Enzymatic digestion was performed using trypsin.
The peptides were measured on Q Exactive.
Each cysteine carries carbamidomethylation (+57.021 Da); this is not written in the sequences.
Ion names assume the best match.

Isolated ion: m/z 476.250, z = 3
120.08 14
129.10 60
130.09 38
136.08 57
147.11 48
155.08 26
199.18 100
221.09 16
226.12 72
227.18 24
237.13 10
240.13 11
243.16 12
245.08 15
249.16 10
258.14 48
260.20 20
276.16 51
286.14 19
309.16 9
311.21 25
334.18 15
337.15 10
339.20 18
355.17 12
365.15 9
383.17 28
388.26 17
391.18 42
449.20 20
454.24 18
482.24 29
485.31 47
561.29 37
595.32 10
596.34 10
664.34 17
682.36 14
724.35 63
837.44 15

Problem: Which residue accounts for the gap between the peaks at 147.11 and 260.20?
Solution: The peaks are 113.09 apart, matching leucine or isoleucine (L/I) with residue mass 113.08.

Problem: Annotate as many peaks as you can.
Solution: 147.11 -> y1 | 260.20 -> y2 | 388.26 -> y4 | 485.31 -> y5 | 243.16 -> y5^2 | 383.17 -> b4 | 482.24 -> b5 | 595.32 -> b6 | 682.36 -> b7 | 129.10 -> y1-H2O | 130.09 -> y1-NH3 | 596.34 -> y6-H2O | 365.15 -> b4-H2O | 664.34 -> b7-H2O | 355.17 -> a4 | 454.24 -> a5 | 226.12 -> internal PGA | 339.20 -> internal PGAL

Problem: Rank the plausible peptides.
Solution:
#1 SGTHVLSMEPGALK (confidence 99%)

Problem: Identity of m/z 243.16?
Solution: m/z 243.16, ion y5^2, the last 5 residues (PGALK), charge 2+.

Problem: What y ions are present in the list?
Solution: y1, y2, y4 and y5.

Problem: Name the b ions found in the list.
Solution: b4, b5, b6 and b7.

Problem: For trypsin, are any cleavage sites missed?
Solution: No missed sites.